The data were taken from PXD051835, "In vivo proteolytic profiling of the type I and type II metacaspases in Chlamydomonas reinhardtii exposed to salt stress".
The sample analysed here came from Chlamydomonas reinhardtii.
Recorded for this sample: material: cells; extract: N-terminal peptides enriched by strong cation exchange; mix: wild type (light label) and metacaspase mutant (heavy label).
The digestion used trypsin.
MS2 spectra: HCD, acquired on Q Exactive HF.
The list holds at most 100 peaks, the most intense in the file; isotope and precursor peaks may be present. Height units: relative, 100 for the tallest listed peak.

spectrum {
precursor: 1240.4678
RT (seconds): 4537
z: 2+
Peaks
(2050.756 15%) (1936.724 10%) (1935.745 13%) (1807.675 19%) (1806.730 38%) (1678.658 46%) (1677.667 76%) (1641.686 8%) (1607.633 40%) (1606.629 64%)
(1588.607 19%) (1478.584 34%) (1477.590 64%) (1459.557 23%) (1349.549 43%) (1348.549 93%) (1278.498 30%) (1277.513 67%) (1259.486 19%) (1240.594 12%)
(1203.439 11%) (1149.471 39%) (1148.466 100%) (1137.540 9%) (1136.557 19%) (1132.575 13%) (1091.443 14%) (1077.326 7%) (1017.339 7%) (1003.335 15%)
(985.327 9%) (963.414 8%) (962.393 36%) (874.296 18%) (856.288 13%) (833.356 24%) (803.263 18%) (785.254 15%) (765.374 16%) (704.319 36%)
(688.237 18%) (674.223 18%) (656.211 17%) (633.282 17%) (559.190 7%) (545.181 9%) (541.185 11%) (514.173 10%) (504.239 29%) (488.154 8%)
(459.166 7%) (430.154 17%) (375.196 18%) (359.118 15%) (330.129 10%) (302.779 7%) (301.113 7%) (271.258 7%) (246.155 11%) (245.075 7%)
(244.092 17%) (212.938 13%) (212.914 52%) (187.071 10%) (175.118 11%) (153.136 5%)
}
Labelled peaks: 1148.47 = y10+, 1348.55 = y12+, 1677.67 = y15+, 1277.51 = y11+, 1606.63 = y14+, 1477.59 = y13+, 1678.66 = y15+ isotope, 1349.55 = y12+ isotope, 1607.63 = y14+ isotope, 1149.47 = y10+ isotope, 1806.73 = y16+, 704.32 = y6+, 962.39 = y8+, 1478.58 = y13+ isotope, 504.24 = y4+, 833.36 = y7+, 1459.56 = y13-H2O+, 1259.49 = y11-H2O+, 1588.61 = y14-H2O+, 803.26 = b8+, 674.22 = b7+, 874.30 = b9+, 375.20 = y3+, 656.21 = b7-H2O+, 244.09 = b3+, 633.28 = y5+, 430.15 = b5+, 785.25 = b8-H2O+, 2050.76 = y18+, 1003.34 = b10+, 359.12 = GGED internal, 1091.44 = y9+, 1935.75 = y17+, 856.29 = b9-H2O+, 246.16 = y2+, 1203.44 = b12+, 175.12 = y1+, 187.07 = b2+, 330.13 = EEA internal, 545.18 = b6+, 985.33 = b10-H2O+, 245.08 = ED internal, 301.11 = b4+
Possible peptides:
* DAGGEDEEAEEAEGEEEAEEEAR (confidence 99%)
PTMs: none; Molecular formula: C95H142N26O52; Cleavages seen: 21 of 22; Source protein: DnaJ-like protein (CHLRE_05g240650v5, A0A2K3DT64); Position in protein: 426-448; Order not fixed by the main ion series: D1-A2